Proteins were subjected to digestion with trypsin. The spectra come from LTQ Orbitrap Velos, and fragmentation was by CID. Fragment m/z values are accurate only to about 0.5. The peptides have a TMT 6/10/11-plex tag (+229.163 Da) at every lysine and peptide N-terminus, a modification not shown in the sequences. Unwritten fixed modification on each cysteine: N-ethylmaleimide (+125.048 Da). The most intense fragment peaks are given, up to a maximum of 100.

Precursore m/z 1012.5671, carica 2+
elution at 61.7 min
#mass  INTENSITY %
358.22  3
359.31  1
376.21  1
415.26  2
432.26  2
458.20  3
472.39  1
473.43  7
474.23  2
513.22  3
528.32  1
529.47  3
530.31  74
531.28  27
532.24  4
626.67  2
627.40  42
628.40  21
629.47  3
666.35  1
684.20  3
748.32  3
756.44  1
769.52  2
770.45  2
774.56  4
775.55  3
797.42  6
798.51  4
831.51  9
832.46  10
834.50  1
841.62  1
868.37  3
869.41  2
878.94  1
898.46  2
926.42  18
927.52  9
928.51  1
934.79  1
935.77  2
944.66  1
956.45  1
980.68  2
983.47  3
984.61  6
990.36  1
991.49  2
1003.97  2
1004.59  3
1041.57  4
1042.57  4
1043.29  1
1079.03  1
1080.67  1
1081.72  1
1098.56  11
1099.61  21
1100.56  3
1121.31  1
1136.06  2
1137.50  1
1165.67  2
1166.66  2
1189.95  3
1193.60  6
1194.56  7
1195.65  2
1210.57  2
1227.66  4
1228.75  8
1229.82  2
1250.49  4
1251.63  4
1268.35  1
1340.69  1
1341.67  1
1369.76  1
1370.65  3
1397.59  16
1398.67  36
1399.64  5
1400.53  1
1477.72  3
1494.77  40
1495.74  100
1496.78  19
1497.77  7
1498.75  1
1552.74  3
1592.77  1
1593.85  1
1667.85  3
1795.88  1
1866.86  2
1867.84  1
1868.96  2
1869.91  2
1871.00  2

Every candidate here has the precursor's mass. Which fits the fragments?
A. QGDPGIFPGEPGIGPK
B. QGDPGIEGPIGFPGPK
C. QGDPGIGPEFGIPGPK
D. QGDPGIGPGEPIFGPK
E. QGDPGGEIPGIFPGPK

B fits best. Ion types: b and y; matched: 19 for A, 23 for B, 15 for C, 14 for D and 18 for E.

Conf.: very high, 99%
Ions assigned: y1 376.21; b2 415.26; y2 473.43; y2 13C 474.23; b3-NH3 513.22; y3 530.31; y3 13C 531.28; y4 627.40; y4 13C 628.40; b5 684.20; y5 774.56; b6 797.42; b6 13C 798.51; y6 831.51; b7 926.42; b8 983.47; y8 1041.57; y8 13C 1042.57; y9 1098.56; b10 1193.60; y10-NH3 1210.57; y10 1227.66; b11 1250.49; b12 1397.59; y13 1494.77